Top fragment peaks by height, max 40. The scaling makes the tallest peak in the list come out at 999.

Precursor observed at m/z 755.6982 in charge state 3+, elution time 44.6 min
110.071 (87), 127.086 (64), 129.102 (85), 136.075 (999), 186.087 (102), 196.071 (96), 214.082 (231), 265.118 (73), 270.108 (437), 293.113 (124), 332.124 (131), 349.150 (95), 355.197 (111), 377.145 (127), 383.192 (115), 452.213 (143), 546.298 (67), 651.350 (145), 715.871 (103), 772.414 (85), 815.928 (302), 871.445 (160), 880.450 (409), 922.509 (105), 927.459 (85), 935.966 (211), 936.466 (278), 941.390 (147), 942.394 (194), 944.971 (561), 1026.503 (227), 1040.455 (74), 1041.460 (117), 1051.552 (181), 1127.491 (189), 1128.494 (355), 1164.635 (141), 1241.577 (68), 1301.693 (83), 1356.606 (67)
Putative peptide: [Formyl]-NAYEESLEHLETFKRENK
Estimated confidence: 0.85
Theoretical neutral mass: 2264.0709 Da
Error: +0.8 ppm
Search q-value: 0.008
Order not fixed by the main ion series: N1-A2, T12-K14, R15-K18
Fragment assignments: 110.071 -> immonium H, 129.102 -> y1-H2O, 136.075 -> immonium Y, 186.087 -> a2, 196.071 -> b2-H2O, 214.082 -> b2, 265.118 -> int(YE-CO), 293.113 -> int(YE), 349.150 -> a3, 377.145 -> b3, 546.298 -> y4, 651.350 -> y10²⁺, 715.871 -> y11²⁺, 772.414 -> y12²⁺, 815.928 -> y13²⁺, 871.445 -> y14-H2O²⁺, 880.450 -> y14²⁺, 922.509 -> y7, 935.966 -> y15-H2O²⁺, 936.466 -> y15-NH3²⁺, 944.971 -> y15²⁺, 1026.503 -> y16²⁺, 1051.552 -> y8, 1164.635 -> y9, 1301.693 -> y10

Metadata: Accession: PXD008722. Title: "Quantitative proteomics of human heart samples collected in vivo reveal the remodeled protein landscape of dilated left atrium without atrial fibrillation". Source organism: Homo sapiens. Conditions of this sample: material: right atrium biopsy; clinical group: mitral valve regurgitation; fraction: 9. Digestion of the proteins employed trypsin. Which instrument and fragmentation? Q Exactive and HCD.